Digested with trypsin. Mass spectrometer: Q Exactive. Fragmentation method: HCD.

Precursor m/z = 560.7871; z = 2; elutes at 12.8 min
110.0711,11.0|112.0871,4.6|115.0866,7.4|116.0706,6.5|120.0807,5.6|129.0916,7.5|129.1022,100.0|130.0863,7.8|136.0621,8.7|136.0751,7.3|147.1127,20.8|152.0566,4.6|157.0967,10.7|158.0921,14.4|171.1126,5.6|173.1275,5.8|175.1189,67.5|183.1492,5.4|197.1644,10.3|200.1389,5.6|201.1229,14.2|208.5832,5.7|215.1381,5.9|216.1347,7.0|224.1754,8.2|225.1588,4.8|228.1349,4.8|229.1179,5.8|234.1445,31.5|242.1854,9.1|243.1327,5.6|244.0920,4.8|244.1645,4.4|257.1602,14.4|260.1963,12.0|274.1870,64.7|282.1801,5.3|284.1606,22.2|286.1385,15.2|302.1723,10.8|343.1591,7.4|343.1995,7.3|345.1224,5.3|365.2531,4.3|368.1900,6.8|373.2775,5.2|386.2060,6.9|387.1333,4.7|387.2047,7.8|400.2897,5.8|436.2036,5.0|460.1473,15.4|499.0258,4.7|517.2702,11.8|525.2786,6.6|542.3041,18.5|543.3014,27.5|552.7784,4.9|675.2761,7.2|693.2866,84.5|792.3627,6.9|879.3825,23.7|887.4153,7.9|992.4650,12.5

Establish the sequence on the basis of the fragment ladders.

With a charge of 2+, the precursor at m/z 560.7871 amounts to 1119.560 Da as a neutral molecule.

y fragments, read from the C-terminus, starting with one water and one proton (19.018):
y1 147.1127: +128.0949 = K
y2 234.1445: +87.0318 = S
y4 436.2036: +202.0591 = tentatively A + M, or D + S, order unknown
y6 693.2866: +257.0830 = tentatively C(+57.02) + P, or E + Q, order unknown
y7 792.3627: +99.0761 = V
y8 879.3825: +87.0198 = S
y9 992.4650: +113.0825 = L/I
Remainder from the last y ion to MH+: 128.10 = K

b-ion ladder, read starting at the N-terminus, from a single proton (1.007):
b2 242.1854: +241.1781 = tentatively K + L/I, order unknown
b? 887.4153: +645.2299 = a gap, left open
How far from the last b ion to MH+ minus water? 215.14 = tentatively K + S, order unknown

From these steps alone: KLSV[gap 257.0830][gap 202.0591]SK. L is written for L/I.

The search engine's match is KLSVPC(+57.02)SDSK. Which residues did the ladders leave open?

257.0830 = PC(+57.02) (calculated 257.083)
202.0591 = SD (calculated 202.059)
Whole peptide: calculated 1119.559 Da, measured 1119.560.

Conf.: 0.99
Ions assigned:
129.1022  y1-H2O
130.0863  y1-NH3
147.1127  y1
216.1347  y2-H2O
224.1754  b2-H2O
225.1588  b2-NH3
234.1445  y2
242.1854  b2
284.1606  int SVP
345.1224  int PC(+57.02)S
436.2036  y4
460.1473  int PC(+57.02)SD
675.2761  y6-H2O
693.2866  y6
792.3627  y7
879.3825  y8
887.4153  b8
992.4650  y9